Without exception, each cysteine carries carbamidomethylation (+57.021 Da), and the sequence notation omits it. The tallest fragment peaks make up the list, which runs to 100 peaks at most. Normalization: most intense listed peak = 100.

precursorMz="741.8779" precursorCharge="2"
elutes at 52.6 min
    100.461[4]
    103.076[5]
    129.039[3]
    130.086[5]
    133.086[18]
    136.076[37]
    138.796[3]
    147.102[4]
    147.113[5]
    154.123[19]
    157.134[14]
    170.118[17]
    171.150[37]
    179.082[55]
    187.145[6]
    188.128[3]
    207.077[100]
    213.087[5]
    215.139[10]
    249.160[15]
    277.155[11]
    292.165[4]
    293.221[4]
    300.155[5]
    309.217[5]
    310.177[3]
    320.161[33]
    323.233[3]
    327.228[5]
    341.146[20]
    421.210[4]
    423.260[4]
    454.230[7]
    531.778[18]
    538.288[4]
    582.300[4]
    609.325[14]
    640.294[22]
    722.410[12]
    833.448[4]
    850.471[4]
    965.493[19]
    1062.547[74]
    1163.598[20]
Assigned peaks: 147.113 [y1], 310.177 [y2], 423.260 [y3], 538.288 [y4], 609.325 [y5], 722.410 [y6], 850.471 [y7], 965.493 [y8], 1062.547 [y9], 531.778 [y9²⁺], 1163.598 [y10], 582.300 [y10²⁺], 207.077 [b1], 320.161 [b2], 421.210 [b3], 130.086 [y1-NH3], 833.448 [y7-NH3], 179.082 [a1], 292.165 [a2], 187.145 [int(IT-CO)], 213.087 [int(PD)], 215.139 [int(IT)], 249.160 [int(LY-CO)], 277.155 [int(LY)], 300.155 [int(LAD)], 341.146 [int(PDQ)], 454.230 [int(PDQL)], 640.294 [int(PDQLAD)], 136.076 [Y immonium]
Peptide candidates: {"[Carbamyl]-YITPDQLADLYK": "fairly high, 90%"}
Modifications: carbamylation on the N-terminus
Calculated monoisotopic mass: 1481.7402 Da
Precursor mass error: +0.7 ppm
Cleavages seen: 11 of 11
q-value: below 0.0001
From protein: Alpha-enolase (Eno1, P17182)
Taxon: Mus musculus
Precursor neutral mass: 1481.741 Da
Residues whose order the peaks leave open: none

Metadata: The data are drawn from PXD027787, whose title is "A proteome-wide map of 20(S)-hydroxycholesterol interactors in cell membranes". Source organism: Mus musculus. Conditions of this sample: strain: NIH3T3; material: cell lysate; extract: biotinylated 20(S)-hydroxycholesterol probe pulldown. Enzyme used for proteolysis: trypsin. Tandem mass spectra were obtained by HCD.